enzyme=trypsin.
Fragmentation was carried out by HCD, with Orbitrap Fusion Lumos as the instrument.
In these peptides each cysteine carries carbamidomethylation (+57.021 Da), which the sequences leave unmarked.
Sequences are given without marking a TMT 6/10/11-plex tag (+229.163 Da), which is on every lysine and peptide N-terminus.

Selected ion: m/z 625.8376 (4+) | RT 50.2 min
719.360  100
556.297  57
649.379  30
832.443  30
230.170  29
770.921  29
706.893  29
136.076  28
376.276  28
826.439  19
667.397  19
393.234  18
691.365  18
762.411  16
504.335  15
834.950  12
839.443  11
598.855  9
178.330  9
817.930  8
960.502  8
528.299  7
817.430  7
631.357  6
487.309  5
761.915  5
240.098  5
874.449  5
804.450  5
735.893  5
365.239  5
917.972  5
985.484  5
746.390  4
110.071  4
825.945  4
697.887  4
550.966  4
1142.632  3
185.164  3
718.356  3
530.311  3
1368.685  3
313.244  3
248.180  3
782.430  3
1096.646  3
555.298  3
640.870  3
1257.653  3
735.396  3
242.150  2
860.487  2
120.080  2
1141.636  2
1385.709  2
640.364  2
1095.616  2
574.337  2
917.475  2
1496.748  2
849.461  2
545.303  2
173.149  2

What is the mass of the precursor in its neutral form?
Using (m/z − 1.00728) × 4, the mass is 2499.321 Da.

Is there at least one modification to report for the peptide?
No reportable modification.

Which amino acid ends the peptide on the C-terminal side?
Lysine, i.e. K.

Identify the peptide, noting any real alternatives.
YYYIQQDTKGDYQK (prob. 99%)

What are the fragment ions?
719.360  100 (b3)
556.297  57 (b2)
649.379  30 (y7++)
832.443  30 (b4)
230.170  29 (tag ion)
770.921  29 (y9++)
706.893  29 (y8++)
136.076  28 (imm Y)
376.276  28 (y1)
826.439  19 (y10-NH3++)
667.397  19 (y3)
393.234  18 (b1)
691.365  18 (a3)
762.411  16 (y9-NH3++)
504.335  15 (y2)
834.950  12 (y10++)
839.443  11 (y5)
598.855  9 (y6++)
178.330  9 (n/a)
817.930  8 (n/a)
960.502  8 (b5)
528.299  7 (a2)
817.430  7 (n/a)
631.357  6 (int(DTKG))
487.309  5 (y2-NH3)
761.915  5 (y9-H2O++)
240.098  5 (n/a)
874.449  5 (n/a)
804.450  5 (a4)
735.893  5 (n/a)
365.239  5 (a1)
917.972  5 (n/a)
985.484  5 (n/a)
746.390  4 (n/a)
110.071  4 (n/a)
825.945  4 (y10-H2O++)
697.887  4 (y8-H2O++)
550.966  4 (n/a)
1142.632  3 (n/a)
185.164  3 (n/a)
718.356  3 (n/a)
530.311  3 (int(KGD))
1368.685  3 (n/a)
313.244  3 (n/a)
248.180  3 (n/a)
782.430  3 (y4)
1096.646  3 (n/a)
555.298  3 (n/a)
640.870  3 (y7-NH3++)
1257.653  3 (n/a)
735.396  3 (n/a)
242.150  2 (int(IQ))
860.487  2 (n/a)
120.080  2 (n/a)
1141.636  2 (n/a)
1385.709  2 (n/a)
640.364  2 (n/a)
1095.616  2 (n/a)
574.337  2 (int(DTK))
917.475  2 (b11++)
1496.748  2 (n/a)
849.461  2 (n/a)
545.303  2 (n/a)
173.149  2 (n/a)

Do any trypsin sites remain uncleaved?
The enzyme failed to cut after K9, giving a count of 1.

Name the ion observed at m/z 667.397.
Peak m/z 667.397 -> y3: the last 3 residues (YQK), charge 1+.

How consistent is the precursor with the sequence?
Using the theoretical m/z of 625.8386, one obtains an error of -1.7 ppm.

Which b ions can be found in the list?
b1, b2, b3, b4, b5 and b11.